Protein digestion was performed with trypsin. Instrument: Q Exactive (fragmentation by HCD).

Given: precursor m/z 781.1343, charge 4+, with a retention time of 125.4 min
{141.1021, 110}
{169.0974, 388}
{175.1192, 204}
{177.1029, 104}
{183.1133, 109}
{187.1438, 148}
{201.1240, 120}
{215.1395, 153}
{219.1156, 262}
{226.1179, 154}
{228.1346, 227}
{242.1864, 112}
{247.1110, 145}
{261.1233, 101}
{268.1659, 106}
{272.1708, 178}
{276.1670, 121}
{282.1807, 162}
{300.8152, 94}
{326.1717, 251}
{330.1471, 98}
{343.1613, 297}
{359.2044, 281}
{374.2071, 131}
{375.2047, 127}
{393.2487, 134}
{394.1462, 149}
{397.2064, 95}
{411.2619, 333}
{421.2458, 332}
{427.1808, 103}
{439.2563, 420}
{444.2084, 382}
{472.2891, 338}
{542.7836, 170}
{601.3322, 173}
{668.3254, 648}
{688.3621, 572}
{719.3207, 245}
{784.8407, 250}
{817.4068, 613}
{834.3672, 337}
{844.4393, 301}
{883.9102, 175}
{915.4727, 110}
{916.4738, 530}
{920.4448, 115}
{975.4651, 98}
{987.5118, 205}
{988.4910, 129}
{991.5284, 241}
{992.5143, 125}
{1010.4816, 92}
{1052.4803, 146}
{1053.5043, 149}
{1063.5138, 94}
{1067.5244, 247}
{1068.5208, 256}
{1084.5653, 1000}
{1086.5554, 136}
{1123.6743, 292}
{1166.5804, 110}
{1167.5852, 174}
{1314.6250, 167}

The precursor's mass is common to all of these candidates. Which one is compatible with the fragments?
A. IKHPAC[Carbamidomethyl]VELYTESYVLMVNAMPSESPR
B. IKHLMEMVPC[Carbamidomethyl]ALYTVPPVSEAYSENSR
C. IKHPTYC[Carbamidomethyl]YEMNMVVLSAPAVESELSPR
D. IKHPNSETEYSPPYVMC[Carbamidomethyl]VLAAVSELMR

C fits best. Series b and y, matched ions: 7 for A, 3 for B, 18 for C and 2 for D.

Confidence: 0.99
Fragment matches: 1084.5653 -> y10; 817.4068 -> y7; 688.3621 -> y6; 916.4738 -> y8; 169.0974 -> int. AP; 472.2891 -> y4; 834.3672 -> b13^2; 359.2044 -> y3; 784.8407 -> b12^2; 719.3207 -> b11^2; 228.1346 -> y4-NH3^2; 987.5118 -> y9; 175.1192 -> y1; 272.1708 -> y2; 883.9102 -> b14^2; 601.3322 -> y5; 542.7836 -> y10^2; 1314.6250 -> y23-H2O^2; 201.1240 -> int. LS; 242.1864 -> b2; 141.1021 -> int. AP-CO; 183.1133 -> int. LS-H2O; 268.1659 -> int. PAV; 397.2064 -> int. PAVE; 1063.5138 -> b8; 300.8152 -> b7^3; 1010.4816 -> b17-H2O^2